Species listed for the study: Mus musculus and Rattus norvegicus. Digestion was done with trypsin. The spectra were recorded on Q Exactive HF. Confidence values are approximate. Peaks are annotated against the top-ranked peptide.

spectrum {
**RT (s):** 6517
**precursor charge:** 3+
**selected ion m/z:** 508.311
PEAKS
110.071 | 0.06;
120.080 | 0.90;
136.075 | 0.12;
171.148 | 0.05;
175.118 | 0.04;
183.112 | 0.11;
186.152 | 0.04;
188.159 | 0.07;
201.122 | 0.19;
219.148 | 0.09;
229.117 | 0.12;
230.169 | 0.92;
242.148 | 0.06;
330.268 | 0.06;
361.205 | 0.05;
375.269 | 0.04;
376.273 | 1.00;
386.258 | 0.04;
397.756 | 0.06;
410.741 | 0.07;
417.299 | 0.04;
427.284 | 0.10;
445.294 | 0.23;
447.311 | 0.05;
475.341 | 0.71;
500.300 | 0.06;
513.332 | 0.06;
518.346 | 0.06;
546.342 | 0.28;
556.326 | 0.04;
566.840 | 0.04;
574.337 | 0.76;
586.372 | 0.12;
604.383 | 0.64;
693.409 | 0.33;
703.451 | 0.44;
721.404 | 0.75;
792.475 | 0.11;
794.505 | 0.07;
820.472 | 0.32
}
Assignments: 376.273 is y1 | 475.341 is y2 | 604.383 is y3 | 703.451 is y4 | 445.294 is b2 | 574.337 is b3 | 721.404 is b4 | 361.205 is b4 2+ | 820.472 is b5 | 410.741 is b5 2+ | 586.372 is y3-H2O | 427.284 is b2-H2O | 556.326 is b3-H2O | 330.268 is a1 | 417.299 is a2 | 546.342 is a3 | 693.409 is a4 | 792.475 is a5 | 201.122 is internal VE-CO | 229.117 is internal VE | 120.080 is imm F | 230.169 is tag ion
Candidate: K(tmt)SEFVVEVK(tmt) - high; alternatively (tmt)-KSEFVVEVK(tmt) - very low
The peaks do not settle the modification site.
Mods: a TMT 6/10/11-plex tag on K1 and a TMT 6/10/11-plex tag on K9
Chemical formula: C65[13C]8H121N13[15N]2O19
Theoretical neutral mass: 1521.9172 Da
Observed mass: 1521.911 Da
Order not shown by the fragments: K1-S2